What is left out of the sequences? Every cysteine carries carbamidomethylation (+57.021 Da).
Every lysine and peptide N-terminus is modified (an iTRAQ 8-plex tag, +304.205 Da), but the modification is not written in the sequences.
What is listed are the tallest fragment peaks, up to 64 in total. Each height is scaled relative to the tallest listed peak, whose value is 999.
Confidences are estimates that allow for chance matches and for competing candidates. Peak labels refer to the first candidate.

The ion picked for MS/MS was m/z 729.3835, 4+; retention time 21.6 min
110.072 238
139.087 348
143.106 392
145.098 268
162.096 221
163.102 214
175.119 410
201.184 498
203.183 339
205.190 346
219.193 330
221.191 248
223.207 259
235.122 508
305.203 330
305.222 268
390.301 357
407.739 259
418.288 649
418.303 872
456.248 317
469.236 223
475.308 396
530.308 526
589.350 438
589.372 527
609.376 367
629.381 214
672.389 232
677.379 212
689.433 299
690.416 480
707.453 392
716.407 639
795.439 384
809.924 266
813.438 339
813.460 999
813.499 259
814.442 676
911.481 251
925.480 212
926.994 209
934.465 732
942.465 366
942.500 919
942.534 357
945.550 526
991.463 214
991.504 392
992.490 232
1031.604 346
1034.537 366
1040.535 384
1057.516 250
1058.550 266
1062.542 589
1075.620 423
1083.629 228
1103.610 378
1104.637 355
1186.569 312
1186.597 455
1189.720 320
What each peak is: 175.12 -> y1 +R; 530.31 -> y5; 629.38 -> y6 +V; 716.41 -> y7 +S; 813.46 -> y8 +P; 942.50 -> y9 +E; 1057.52 -> y10 +D; 1186.57 -> y11 +E; 809.92 -> y12++ +K; 926.99 -> y14++ +PH; 418.30 -> b1 +I; 589.37 -> b3 +GN; 690.42 -> b4 +T; 934.47 -> b6 +ED; 991.50 -> b7 +G; 1062.54 -> b8 +A; 456.25 -> y4-NH3; 795.44 -> y8-H2O; 925.48 -> y9-NH3; 672.39 -> b4-H2O; 390.30 -> a1; 235.12 -> PH internal; 677.38 -> KED internal; 814.44 -> HKED internal; 1040.54 -> PHKEDE internal; 110.07 -> immonium H
Leading candidate: IGNTEDGAPHKEDEPSVGQVAR (near certain)
Modified residues: only the fixed ones
Matched intensity: 48%
Taxon: Felis catus
Observed mass: 2913.505 Da
Residues whose order the peaks leave open: G2-N3, E5-D6, P9-H10, G18-A21

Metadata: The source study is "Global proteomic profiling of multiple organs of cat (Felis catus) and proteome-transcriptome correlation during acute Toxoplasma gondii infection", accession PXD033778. Sample origin: Felis catus. Sample details: time: 7 days post-infection. Proteolysis: trypsin. Instrument: TripleTOF 5600.